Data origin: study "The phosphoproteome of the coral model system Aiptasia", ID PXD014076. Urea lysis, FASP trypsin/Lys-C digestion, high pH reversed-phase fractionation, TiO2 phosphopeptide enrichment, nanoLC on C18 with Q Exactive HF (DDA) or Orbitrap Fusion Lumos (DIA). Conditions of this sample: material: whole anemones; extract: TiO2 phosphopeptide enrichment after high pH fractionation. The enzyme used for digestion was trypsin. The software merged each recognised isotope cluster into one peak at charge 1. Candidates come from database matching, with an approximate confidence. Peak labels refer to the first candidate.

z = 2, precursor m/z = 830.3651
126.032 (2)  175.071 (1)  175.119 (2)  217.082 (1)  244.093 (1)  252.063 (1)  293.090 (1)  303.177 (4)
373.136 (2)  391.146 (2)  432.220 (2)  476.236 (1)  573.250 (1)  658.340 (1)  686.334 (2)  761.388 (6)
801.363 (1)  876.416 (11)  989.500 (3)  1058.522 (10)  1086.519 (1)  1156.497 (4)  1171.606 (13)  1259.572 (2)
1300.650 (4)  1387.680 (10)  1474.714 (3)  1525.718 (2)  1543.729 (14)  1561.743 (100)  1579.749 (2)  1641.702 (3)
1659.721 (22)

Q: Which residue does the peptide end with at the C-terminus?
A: R = arginine.

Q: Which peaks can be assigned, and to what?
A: 175.071 (b2), 175.119 (y1), 244.093 (b3-H2O), 303.177 (y2), 373.136 (b4-H2O), 391.146 (b4), 432.220 (y3), 573.250 (b6-H3PO4), 686.334 (b7-H3PO4), 761.388 (y6), 801.363 (b8-H3PO4), 876.416 (y7), 989.500 (y8), 1058.522 (y9-H3PO4), 1156.497 (y9), 1171.606 (y10-H3PO4), 1259.572 (b12-H3PO4), 1300.650 (y11-H3PO4), 1387.680 (y12-H3PO4), 1474.714 (y13-H3PO4), 1659.721 (precursor)

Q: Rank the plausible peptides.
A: SSSELS[Phospho]IDSNKEQR
Certainty: 0.99

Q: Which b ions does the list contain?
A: b2 and b4.

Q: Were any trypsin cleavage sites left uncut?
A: The missed-cleavage count is 1, with no cut after K11.